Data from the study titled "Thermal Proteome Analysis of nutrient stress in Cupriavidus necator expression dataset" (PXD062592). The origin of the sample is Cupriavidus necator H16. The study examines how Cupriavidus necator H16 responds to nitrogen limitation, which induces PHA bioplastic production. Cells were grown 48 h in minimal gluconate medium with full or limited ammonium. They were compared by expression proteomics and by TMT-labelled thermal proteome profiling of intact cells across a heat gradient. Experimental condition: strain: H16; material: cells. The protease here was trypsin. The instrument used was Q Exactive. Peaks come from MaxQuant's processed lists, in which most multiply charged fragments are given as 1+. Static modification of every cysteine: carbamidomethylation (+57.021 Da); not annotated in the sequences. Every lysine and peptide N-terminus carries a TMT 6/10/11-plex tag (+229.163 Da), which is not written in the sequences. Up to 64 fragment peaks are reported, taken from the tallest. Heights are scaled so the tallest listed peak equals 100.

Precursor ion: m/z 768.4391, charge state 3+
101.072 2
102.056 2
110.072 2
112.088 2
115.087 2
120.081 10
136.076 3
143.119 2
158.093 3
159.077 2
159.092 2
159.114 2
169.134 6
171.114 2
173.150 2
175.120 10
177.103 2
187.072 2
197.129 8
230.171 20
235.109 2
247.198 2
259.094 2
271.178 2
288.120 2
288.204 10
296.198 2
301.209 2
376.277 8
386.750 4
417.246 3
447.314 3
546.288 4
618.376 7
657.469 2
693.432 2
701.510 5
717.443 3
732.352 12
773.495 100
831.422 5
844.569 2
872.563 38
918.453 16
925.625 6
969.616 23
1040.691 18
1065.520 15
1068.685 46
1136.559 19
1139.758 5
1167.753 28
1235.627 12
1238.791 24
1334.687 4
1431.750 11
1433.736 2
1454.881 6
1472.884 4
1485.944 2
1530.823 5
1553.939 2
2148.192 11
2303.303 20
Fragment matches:
- 102.056: imm E
- 112.088: imm R-NH3
- 120.081: imm F
- 143.119: int(VA-CO)
- 158.093: y1-NH3
- 159.077: int(GE-CO)
- 169.134: int(VP-CO)
- 171.114: int(VA)
- 175.120: y1
- 187.072: int(GE)
- 197.129: int(VP)
- 230.171: tag ion
- 235.109: int(FS)
- 259.094: int(EE)
- 271.178: y2-NH3
- 288.204: y2
- 296.198: int(VPV)
- 301.209: b1
- 417.246: y3
- 546.288: y4
- 693.432: b9^2+
- 732.352: y6
- 773.495: b3
- 831.422: y7
- 844.569: a4
- 872.563: b4
- 918.453: y8
- 969.616: b5
- 1040.691: a6
- 1065.520: y9
- 1068.685: b6
- 1136.559: y10
- 1139.758: a7
- 1167.753: b7
- 1235.627: y11
- 1238.791: b8
- 1334.687: y12
- 1431.750: y13
- 1454.881: b10-H2O
- 1472.884: b10
- 1530.823: y14
- 1553.939: b11-H2O
- 2303.303: p
Proposed peptides:
#1 AKDVPVVAFSVGEEELR (confidence 0.99)
PTMs: only the fixed ones
Molecular formula: C98[13C]8H173N23[15N]2O31
Theoretical neutral mass: 2302.2938 Da
Bonds covered: 14 of 16
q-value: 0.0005
Residues the ladder does not order: K2-D3, G12-E13